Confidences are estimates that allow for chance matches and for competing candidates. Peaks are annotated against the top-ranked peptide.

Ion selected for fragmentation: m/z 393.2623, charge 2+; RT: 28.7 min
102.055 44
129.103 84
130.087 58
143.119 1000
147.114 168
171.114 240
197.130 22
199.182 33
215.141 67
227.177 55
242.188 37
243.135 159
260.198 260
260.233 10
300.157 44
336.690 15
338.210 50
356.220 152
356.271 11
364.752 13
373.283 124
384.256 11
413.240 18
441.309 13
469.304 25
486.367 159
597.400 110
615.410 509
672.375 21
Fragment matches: [(102.055, "immonium E"), (129.103, "y1-H2O"), (130.087, "y1-NH3"), (143.119, "a2"), (147.114, "y1"), (171.114, "b2"), (199.182, "int II-CO"), (215.141, "int LE-CO"), (227.177, "int II"), (242.188, "y2-H2O"), (243.135, "int LE"), (260.198, "y2"), (300.157, "b3"), (338.210, "int LEI-H2O"), (356.220, "int LEI"), (364.752, "y6++"), (373.283, "y3"), (384.256, "parent-H2O++"), (413.240, "b4"), (469.304, "int LEII"), (486.367, "y4"), (597.400, "y5-H2O"), (615.410, "y5")]
Rank 1: GLEIILK
How sure: 98%
Other possibilities: nothing close
Theoretical neutral mass: 784.5058 Da
Share of listed intensity explained: 97%
Cleavages seen: 6 of 6
Measured neutral mass: 784.510 Da
Order taken from the database: none

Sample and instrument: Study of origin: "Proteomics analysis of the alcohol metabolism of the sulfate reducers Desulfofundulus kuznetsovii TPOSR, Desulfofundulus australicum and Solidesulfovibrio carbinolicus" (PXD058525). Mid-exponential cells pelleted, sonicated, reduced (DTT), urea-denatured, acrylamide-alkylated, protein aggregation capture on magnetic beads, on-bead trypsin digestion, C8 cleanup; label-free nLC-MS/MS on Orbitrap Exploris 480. Conditions of this sample: material: cells; genotype: wild type; treatment: electron donor: methanol; dose: 20 mM; medium: sulfate basal medium with cobalt and vitamin B12; time: mid-exponential phase. Proteolytic enzyme: trypsin. Acquisition: HCD on Orbitrap Exploris 480.